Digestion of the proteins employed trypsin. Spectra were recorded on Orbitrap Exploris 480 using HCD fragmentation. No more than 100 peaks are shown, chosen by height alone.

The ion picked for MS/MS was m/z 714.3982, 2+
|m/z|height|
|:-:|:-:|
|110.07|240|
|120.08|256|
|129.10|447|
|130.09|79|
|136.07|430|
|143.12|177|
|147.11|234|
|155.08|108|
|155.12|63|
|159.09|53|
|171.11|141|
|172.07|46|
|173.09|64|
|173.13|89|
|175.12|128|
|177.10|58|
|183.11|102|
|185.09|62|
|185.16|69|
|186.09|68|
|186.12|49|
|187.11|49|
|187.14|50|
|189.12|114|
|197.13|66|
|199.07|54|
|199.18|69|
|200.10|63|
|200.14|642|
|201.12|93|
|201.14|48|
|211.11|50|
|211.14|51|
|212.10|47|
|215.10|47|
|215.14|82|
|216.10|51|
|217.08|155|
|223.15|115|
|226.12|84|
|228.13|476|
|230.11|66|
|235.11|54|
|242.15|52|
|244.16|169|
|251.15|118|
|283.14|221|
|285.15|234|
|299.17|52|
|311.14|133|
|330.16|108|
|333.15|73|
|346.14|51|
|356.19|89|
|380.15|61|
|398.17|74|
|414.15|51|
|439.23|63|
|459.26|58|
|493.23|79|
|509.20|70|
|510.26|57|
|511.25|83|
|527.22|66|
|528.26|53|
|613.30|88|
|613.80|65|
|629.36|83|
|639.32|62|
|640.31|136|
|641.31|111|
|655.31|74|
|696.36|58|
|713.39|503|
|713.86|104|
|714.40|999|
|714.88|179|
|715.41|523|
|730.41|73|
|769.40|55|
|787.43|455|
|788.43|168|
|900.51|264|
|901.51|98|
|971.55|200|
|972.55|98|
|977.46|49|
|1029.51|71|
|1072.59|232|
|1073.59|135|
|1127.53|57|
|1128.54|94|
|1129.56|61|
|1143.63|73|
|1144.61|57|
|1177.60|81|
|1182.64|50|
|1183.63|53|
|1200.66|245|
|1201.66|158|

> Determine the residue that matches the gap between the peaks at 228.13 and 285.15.
The spacing of 57.02 matches glycine (G), whose residue mass is 57.02.

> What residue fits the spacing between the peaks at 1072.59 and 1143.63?
That is a gap of 71.04, so it matches alanine (A) (residue mass 71.04).

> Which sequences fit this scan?
#1 NLGATAIGTGLNTPK (confidence 99%)

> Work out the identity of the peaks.
- y1-18, 129.10
- y1-17, 130.09
- y1, 147.11
- a2, 200.14
- a2 13C, 201.14
- b2-17, 211.11
- internal GAT-18, 212.10
- internal GTG, 216.10
- b2, 228.13
- internal GAT, 230.11
- internal LGA, 242.15
- y2, 244.16
- b3, 285.15
- b4, 356.19
- b5-18, 439.23
- y4, 459.26
- b6-18, 510.26
- b6-17, 511.25
- y6, 629.36
- precursor^2+, 714.40
- y7, 730.41
- y8, 787.43
- y8 13C, 788.43
- y9, 900.51
- y9 13C, 901.51
- y10, 971.55
- y10 13C, 972.55
- y11, 1072.59
- y11 13C, 1073.59
- y12, 1143.63
- y13-18, 1182.64
- y13-17, 1183.63
- y13, 1200.66
- y13 13C, 1201.66

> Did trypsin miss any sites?
No, none.